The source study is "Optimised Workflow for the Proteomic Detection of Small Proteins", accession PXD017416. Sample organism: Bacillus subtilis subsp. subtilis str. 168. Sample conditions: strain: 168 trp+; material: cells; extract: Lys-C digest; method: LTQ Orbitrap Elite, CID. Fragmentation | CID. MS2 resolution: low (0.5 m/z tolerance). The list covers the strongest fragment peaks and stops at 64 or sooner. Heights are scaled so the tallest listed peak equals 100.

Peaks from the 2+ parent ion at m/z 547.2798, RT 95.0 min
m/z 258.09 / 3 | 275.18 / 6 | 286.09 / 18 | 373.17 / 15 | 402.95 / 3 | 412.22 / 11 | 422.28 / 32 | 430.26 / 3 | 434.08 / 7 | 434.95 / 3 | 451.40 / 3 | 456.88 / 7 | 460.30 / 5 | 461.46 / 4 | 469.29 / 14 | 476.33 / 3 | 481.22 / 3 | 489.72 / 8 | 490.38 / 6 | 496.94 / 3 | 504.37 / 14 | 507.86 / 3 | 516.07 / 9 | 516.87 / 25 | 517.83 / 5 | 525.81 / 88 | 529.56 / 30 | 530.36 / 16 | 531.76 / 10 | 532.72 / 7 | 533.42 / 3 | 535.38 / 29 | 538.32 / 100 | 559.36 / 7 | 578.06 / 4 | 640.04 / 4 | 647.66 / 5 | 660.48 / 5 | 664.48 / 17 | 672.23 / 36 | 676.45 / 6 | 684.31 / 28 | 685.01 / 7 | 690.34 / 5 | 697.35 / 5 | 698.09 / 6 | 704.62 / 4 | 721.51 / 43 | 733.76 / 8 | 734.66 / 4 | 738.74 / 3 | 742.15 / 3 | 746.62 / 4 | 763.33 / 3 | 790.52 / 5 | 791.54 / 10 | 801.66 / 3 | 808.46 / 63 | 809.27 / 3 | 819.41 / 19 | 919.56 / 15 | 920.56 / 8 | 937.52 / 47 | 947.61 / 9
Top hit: [Carbamyl]-IESGELFQK - 90%
Elemental formula: C48H76N12O17; Backbone bonds with an ion: 8 of 8; Protein: 2-oxoglutarate dehydrogenase E1 component (odhA, P23129); Position in protein: 174-182; Residues whose order the peaks leave open: none
Ions assigned:
* 538.32 = precursor-H2O++
* 808.46 = y7
* 937.52 = y8
* 721.51 = y6
* 672.23 = b6
* 422.28 = y3
* 535.38 = y4
* 819.41 = b7
* 286.09 = b2
* 664.48 = y5
* 919.56 = y8-H2O or a8
* 373.17 = b3
* 469.29 = y8++
* 412.22 = b4-H2O
* 947.61 = b8
* 559.36 = b5
* 275.18 = y2
* 790.52 = y7-H2O
* 809.27 = y7 isotope
* 430.26 = b4